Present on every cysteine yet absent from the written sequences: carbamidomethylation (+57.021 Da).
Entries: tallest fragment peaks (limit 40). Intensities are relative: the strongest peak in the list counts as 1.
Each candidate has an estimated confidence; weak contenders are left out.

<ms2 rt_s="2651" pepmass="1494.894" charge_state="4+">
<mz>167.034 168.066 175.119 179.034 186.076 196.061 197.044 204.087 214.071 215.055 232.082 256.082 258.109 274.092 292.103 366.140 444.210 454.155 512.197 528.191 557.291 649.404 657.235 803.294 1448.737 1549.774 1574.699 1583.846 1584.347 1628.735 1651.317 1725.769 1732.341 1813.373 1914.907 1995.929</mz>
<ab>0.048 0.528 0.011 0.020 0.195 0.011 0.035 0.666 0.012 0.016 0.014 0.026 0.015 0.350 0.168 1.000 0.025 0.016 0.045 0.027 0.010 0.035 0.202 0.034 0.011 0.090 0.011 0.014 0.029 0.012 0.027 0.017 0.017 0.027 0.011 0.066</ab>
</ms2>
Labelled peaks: no ion series assigned
Leading candidate: unidentified

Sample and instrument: Conditions of this sample: material: plasma. Protease used: trypsin. Peptides were fragmented with HCD.